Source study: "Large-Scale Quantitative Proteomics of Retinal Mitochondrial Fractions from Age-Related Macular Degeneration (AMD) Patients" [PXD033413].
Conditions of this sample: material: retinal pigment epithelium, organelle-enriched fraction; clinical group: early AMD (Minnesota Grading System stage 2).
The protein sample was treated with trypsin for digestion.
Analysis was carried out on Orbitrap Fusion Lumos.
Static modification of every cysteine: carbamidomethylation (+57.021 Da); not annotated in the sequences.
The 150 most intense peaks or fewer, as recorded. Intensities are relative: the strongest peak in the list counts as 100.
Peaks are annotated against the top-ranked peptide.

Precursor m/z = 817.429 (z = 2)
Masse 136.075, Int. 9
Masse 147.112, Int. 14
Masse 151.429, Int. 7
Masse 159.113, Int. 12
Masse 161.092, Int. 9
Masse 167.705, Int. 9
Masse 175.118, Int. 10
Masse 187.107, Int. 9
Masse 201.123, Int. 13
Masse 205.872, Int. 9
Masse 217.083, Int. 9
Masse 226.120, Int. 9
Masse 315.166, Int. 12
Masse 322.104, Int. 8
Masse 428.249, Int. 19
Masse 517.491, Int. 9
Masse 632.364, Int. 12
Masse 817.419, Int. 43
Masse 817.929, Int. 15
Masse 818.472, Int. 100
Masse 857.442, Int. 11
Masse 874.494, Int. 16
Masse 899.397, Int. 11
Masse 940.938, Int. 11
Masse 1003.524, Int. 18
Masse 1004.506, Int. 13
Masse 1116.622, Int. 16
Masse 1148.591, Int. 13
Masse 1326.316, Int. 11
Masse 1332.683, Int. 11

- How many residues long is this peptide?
  Length: 14 residues.

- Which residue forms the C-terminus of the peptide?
  Lysine [K].

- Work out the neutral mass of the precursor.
  It is 1632.843 Da, since (m/z − 1.00728) × 2 gives that value.

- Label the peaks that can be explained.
  y1 147.11, y5 632.36, y7 874.49, y8 1003.52, y9 1116.62, y11 1332.68, b2 201.12

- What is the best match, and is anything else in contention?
  LSTDTLEELKEIDK
Estimated confidence: firm, 99%
Next best: none

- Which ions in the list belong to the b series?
  b2.

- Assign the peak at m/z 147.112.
  The ion at m/z 147.112 is y1, corresponding to the last residue (K), charge 1+.

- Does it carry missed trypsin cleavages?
  Cleavage did not occur after K10; the total is 1.